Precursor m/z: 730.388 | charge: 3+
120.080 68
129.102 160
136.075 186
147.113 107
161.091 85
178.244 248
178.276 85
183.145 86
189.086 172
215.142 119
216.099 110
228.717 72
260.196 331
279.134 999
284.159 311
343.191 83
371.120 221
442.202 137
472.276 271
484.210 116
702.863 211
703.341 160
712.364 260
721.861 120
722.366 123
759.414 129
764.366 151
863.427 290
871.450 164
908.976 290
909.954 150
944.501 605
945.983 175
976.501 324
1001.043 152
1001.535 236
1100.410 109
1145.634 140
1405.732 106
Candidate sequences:
#1 STIAGELIHEFKDIYPDLK (highly likely, 90%)
Mods: none
Calculated mass: 2188.1416 Da
Matched intensity: 45%
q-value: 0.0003
Interpreted peaks: [(120.080, "imm(F)"), (129.102, "y1-H2O+"), (136.075, "imm(Y)"), (147.113, "y1+"), (161.091, "a2+"), (189.086, "b2+"), (260.196, "y2+"), (284.159, "b3-H2O+"), (472.276, "y4+"), (702.863, "y11++"), (712.364, "b13-H2O++"), (759.414, "y12++"), (871.450, "y14-H2O++"), (908.976, "y15++"), (944.501, "y16++"), (1001.043, "y17++")]

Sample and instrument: Sample details: organism: Saccharomyces cerevisiae. Cleavage enzyme: trypsin. The data were collected using HCD fragmentation.